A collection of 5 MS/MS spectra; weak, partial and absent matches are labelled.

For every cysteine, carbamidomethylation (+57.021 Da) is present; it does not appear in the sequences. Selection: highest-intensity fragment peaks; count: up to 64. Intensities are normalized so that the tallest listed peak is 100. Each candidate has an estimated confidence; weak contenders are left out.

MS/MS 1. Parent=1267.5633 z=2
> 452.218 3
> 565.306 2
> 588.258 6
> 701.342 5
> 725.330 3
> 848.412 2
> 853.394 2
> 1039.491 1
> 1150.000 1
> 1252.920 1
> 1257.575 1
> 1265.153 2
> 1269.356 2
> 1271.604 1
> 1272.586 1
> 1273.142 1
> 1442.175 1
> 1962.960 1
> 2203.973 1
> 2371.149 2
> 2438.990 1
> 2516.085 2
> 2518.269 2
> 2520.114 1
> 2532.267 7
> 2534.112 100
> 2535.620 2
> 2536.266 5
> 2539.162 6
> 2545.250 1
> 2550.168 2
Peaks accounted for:
- y4, 452.218
- y5 +L, 565.306
- y6 +C, 725.330
- y7 +Q, 853.394
- y9 +SV, 1039.491
- y19, 2203.973
- b5, 588.258
- b6 +L, 701.342
- b7 +F, 848.412
- prec, 2534.112
Hits:
  CGIWALFGSDDCLSVQCLSAM[Oxidation]K, 0.90
Formula: C107H168N28O35S4
Calculated monoisotopic mass: 2533.1110 Da
Neutral mass: 2533.112 Da
Order not shown by the fragments: C1-I3, W4-A5, G8-L13, S14-V15, S19-K22

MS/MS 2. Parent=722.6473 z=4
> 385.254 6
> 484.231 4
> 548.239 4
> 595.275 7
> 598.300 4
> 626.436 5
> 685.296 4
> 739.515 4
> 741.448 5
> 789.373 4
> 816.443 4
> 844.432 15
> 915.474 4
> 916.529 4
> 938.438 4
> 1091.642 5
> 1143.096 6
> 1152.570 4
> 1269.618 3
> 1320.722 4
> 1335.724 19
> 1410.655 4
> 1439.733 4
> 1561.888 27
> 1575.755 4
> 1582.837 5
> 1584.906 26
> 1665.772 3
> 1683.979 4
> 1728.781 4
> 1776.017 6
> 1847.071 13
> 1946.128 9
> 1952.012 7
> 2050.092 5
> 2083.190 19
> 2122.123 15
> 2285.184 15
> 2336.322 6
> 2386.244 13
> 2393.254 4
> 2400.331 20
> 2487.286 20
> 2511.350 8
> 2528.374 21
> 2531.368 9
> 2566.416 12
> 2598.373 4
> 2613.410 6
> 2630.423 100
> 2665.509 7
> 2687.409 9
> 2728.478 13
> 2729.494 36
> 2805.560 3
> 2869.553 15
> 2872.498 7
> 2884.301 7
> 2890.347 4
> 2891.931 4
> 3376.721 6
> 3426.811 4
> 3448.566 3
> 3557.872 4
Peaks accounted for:
- y3 +PLR, 385.254
- y5 +LK, 626.436
- y6 +I, 739.515
- y11, 1335.724
- y13 +LL, 1561.888
- y15 +TI, 1776.017
- y16 +A, 1847.071
- y17 +V, 1946.128
- y18 +H, 2083.190
- y19++ +V, 1091.642
- y21 +M[Oxidation]A, 2400.331
- y23 +TE, 2630.423
- y24 +V, 2729.494
- b14, 1439.733
- y21-CH4SO, 2336.322
- y22-H2O, 2511.350
- y23-CH4SO, 2566.416
- y23-NH3, 2613.410
- b12-H2O++, 598.300
Hits:
  GTVTEM[Oxidation]AVHVATILLCGHNQILKPLR, 0.99
Formula: C126H215N37O36S2
Calculated monoisotopic mass: 2886.5572 Da
Neutral mass: 2886.560 Da
Order not shown by the fragments: G1-T2, T4-E5, M6-A7, T12-I13, C16-Q20, L22-K23, P24-R26

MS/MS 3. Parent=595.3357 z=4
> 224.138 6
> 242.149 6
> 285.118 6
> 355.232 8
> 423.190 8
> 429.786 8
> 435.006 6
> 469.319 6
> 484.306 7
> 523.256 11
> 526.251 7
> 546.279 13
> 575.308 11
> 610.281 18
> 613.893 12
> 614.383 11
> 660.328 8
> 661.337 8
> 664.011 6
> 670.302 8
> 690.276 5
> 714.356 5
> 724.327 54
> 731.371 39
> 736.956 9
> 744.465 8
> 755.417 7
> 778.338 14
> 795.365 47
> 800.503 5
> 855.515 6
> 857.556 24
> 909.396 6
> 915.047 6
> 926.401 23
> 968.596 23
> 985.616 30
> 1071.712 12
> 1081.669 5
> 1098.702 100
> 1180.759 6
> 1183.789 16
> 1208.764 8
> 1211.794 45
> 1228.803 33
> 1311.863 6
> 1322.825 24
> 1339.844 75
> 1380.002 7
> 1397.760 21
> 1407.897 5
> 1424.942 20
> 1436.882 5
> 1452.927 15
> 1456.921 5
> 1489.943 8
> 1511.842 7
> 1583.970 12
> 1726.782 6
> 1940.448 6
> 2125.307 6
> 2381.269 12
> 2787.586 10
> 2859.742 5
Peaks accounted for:
- y4, 523.256
- y5 +S, 610.281
- y6 +N, 724.327
- y7 +A, 795.365
- y8 +M, 926.401
- b8, 857.556
- b9 +Q, 985.616
- b10 +I, 1098.702
- b11 +L, 1211.794
- b12 +Q, 1339.844
- b13 +L, 1452.927
- b14 +M, 1583.970
- y6-CH4SO, 660.328
- y7-CH4SO, 731.371
- y7-NH3, 778.338
- b9-NH3, 968.596
- b9-H2O++, 484.306
- b10-NH3, 1081.669
- b12-NH3, 1322.825
- a11, 1183.789
- a13, 1424.942
- IQ internal, 242.149
- LIQ internal, 355.232
Hits:
  KGLGKFLIQILQLMANSTQM[Oxidation]K, 0.99
Formula: C106H184N28O29S2
Calculated monoisotopic mass: 2377.3225 Da
Neutral mass: 2377.314 Da
Order not shown by the fragments: K1-I8, T18-K21

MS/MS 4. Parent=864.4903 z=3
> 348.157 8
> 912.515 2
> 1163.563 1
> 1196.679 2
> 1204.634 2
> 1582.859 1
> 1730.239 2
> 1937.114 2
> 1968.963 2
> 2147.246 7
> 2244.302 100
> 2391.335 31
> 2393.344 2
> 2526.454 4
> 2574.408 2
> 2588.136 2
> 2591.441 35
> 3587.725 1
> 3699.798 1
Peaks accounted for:
- y17++, 912.515
- y18 +L, 1937.114
- y20 +PL, 2147.246
- y21 +P, 2244.302
- y22 +M[Oxidation], 2391.335
- b3 +SLM[Oxidation], 348.157
- prec, 2591.441
Hits:
  SLM[Oxidation]PPLLVVQTLAHNSTATLSIIR, 0.60
Neutral mass: 2590.449 Da

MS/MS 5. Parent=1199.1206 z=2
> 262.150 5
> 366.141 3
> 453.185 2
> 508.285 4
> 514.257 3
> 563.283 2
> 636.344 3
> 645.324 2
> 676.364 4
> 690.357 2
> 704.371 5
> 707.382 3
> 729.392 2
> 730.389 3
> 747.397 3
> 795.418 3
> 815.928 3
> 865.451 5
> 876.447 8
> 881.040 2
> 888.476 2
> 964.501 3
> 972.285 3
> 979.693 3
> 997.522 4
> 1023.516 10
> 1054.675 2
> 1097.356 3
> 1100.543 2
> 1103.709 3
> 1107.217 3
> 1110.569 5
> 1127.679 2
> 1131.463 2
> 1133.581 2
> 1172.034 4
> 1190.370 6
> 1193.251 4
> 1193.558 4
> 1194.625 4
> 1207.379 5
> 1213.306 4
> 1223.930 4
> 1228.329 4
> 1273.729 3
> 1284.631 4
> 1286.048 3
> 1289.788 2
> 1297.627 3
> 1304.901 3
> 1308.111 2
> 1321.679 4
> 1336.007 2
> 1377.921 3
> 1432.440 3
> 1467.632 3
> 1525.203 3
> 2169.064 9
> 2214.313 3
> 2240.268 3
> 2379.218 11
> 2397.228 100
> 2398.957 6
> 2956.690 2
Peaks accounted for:
- y2 +SR, 262.150
- y4 +FV, 508.285
- y5 +Q, 636.344
- y6 +A, 707.382
- y8 +AS, 865.451
- y10 +GT, 1023.516
- y13 +QGL, 1321.679
- b6, 563.283
- b7 +L, 676.364
- b8 +A, 747.397
- b9 +E, 876.447
- y6-NH3, 690.357
- b8-H2O, 729.392
- prec, 2397.228
Hits:
  SFAVGTLAESIQGLGTASAQFVSR, 0.90
Formula: C105H169N29O35
Calculated monoisotopic mass: 2396.2336 Da
Neutral mass: 2396.227 Da
Order not shown by the fragments: S1-T6, S10-I11, Q12-L14, G15-T16, A17-S18, F21-V22, S23-R24

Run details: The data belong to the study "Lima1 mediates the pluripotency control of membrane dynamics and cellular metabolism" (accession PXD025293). The sample was obtained from Mus musculus. The study examines the role of Lima1 in mouse embryos and pluripotent stem cells, including its control by the naive pluripotency circuit and its function in membrane blebbing and mitochondrial energetics. This proteomics dataset identifies potential Lima1 interactors by proximity-dependent biotinylation followed by enrichment of biotinylated peptides. Proteolysis: trypsin. Instrument used: timsTOF Pro. Fragment m/z values are singly charged equivalents where a charge could be assigned, and as recorded otherwise.